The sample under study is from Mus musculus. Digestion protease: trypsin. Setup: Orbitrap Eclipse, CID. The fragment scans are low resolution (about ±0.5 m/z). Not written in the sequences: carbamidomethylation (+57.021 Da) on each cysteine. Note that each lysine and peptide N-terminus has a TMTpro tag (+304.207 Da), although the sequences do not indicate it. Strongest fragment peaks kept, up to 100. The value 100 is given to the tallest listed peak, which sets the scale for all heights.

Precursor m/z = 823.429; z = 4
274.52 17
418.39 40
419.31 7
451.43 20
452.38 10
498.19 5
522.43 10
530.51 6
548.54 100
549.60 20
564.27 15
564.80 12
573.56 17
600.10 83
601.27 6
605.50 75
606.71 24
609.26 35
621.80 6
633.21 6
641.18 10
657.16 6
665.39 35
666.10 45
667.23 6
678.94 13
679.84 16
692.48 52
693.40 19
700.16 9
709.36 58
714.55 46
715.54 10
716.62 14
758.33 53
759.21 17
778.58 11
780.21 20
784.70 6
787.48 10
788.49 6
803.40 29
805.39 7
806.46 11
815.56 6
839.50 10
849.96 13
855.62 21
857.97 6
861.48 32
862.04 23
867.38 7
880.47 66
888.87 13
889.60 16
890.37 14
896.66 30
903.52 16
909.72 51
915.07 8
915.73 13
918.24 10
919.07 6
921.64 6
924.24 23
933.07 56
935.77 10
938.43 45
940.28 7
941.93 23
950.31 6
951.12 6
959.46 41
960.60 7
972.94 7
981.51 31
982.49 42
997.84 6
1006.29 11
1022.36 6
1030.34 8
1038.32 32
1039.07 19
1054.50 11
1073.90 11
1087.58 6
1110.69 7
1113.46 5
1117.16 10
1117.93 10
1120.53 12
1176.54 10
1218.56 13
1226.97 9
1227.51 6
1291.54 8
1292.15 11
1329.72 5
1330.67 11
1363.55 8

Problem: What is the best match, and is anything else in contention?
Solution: LPSNVDQSALSCSLSADGMLTFSGPK [99%]

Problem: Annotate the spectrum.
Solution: 418.39 (b1), 419.31 (b1 isotope), 451.43 (y1), 530.51 (y2-H2O), 548.54 (y2), 549.60 (y2 isotope), 605.50 (y3), 678.94 (y10++), 692.48 (y4), 693.40 (y4 isotope), 714.55 (y11++), 716.62 (b4), 815.56 (b5), 839.50 (y5), 857.97 (y14++), 938.43 (y15++), 981.51 (y16++), 1038.32 (y17++), 1054.50 (b18++), 1073.90 (y18++), 1110.69 (b19-H2O++), 1117.16 (y19++), 1176.54 (b20++), 1226.97 (b21++), 1329.72 (b10)

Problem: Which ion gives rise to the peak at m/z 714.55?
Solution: m/z 714.55 corresponds to y11++, i.e. the last 11 residues (ADGMLTFSGPK), charge 2+.

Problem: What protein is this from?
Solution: Alpha-crystallin A chain (Cryaa, P24622), residues 143 to 168.